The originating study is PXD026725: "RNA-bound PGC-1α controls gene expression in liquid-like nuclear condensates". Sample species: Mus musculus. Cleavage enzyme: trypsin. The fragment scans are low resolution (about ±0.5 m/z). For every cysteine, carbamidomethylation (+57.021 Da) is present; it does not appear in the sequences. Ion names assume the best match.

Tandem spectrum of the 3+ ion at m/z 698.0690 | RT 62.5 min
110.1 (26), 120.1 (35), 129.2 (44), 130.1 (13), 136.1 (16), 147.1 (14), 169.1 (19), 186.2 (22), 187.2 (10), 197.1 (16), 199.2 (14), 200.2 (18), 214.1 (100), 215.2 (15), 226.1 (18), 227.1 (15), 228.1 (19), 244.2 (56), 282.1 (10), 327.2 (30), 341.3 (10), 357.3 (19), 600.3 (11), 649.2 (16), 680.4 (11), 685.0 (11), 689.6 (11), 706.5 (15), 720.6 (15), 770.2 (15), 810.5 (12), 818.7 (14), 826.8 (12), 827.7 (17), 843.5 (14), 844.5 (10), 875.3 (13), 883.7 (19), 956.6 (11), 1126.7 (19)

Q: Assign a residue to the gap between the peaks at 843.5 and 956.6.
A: Measured gap 113.1 versus residue mass 113.1: a match to leucine or isoleucine (L/I).

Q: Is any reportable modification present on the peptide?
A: No, none.

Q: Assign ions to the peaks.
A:
147.1	y1 +K
244.2	y2 +P
357.3	y3 +L
843.5	y7
956.6	y8 +L
1126.7	y10 +GL
720.6	y13^2 +ANK
770.2	y14^2 +V
826.8	y15^2 +N
883.7	y16^2 +I
214.1	b2 +VN
327.2	b3 +I
129.2	y1-18
226.1	y2-18
197.1	b2-17
186.2	a2
685.0	y12^2 or b13-18^2
706.5	y6 or b7-18
110.1	immonium H
120.1	immonium F

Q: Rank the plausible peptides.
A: {"VNIINVANKGLLHSFDLPK": "very strong"}

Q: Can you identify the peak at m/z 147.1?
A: At m/z 147.1: y1, corresponding to the last residue (K), charge 1+.